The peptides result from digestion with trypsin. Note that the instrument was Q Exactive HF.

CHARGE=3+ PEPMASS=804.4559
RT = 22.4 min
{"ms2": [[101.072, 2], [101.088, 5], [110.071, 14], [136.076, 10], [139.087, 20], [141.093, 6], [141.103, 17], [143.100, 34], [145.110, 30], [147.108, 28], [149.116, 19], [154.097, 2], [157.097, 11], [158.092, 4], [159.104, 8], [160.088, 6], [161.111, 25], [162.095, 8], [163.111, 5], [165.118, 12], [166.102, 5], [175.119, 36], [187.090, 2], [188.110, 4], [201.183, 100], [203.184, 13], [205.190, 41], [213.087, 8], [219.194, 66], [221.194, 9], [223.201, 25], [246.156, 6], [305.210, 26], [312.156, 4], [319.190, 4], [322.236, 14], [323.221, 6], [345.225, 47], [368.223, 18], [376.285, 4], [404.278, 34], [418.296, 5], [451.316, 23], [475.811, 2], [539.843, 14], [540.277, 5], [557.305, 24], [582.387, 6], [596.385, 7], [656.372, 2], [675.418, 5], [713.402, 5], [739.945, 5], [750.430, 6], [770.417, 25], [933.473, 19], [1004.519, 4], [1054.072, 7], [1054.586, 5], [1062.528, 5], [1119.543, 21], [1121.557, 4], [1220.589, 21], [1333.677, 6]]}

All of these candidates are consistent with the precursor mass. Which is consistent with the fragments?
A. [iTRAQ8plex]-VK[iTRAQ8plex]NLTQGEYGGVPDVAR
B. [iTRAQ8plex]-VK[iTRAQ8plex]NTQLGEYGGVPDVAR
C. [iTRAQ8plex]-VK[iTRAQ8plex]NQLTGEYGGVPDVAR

C
Per candidate, the matched b and y ions number 14 for A, 14 for B and 18 for C.

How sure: secure
Marked peaks: y_1 at 175.12, y_2 at 246.16, y_3 at 345.23, y_5 at 557.31, y_6 at 656.37, y_7 at 713.40, y_8 at 770.42, y_9 at 933.47, y_10 at 1062.53, y_11 at 1119.54, y_12 at 1220.59, y_13 at 1333.68, b_1 at 404.28, b_3 2+ at 475.81, b_4 2+ at 539.84, b_5 2+ at 596.39, b_7 2+ at 675.42, b_8 2+ at 739.95, y_1-NH3 at 158.09, y_5-NH3 at 540.28, a_1 at 376.29, int(VPD) at 312.16, imm Q at 101.07, imm Y at 136.08, whole tag at 305.21